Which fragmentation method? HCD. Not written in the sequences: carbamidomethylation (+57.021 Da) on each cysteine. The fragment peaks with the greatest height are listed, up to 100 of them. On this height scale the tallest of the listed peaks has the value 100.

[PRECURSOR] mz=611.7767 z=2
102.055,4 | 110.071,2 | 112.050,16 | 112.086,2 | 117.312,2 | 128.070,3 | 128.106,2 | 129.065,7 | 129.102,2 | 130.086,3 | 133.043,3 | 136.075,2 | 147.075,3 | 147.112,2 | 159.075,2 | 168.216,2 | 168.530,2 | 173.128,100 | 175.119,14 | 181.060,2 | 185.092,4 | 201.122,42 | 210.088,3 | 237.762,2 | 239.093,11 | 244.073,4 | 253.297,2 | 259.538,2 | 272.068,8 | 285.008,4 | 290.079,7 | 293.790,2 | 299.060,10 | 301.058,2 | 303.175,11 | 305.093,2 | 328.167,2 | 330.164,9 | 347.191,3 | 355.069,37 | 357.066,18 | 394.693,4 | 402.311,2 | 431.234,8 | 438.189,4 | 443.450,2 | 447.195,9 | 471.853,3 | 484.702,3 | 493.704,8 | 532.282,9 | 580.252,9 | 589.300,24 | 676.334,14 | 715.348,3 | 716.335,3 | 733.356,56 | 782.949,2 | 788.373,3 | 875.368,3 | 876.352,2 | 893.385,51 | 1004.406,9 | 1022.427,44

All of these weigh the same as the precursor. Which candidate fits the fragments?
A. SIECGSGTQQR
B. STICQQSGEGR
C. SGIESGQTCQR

SIECGSGTQQR, listed as A. Matching b and y ions: 12 for A, 1 for B and 2 for C.

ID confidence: almost certain
What each peak is: {"175.119": "y1", "303.175": "y2", "431.234": "y3", "532.282": "y4", "589.300": "y5", "676.334": "y6", "733.356": "y7", "893.385": "y8", "447.195": "y8^2", "1022.427": "y9", "201.122": "b2", "330.164": "b3", "715.348": "y7-H2O", "716.335": "y7-NH3", "875.368": "y8-H2O", "876.352": "y8-NH3", "438.189": "y8-H2O^2", "1004.406": "y9-H2O", "173.128": "a2", "159.075": "internal GT", "272.068": "internal EC-H2O", "290.079": "internal EC", "102.055": "immonium E", "112.086": "immonium R-NH3", "133.043": "immonium C(cam)"}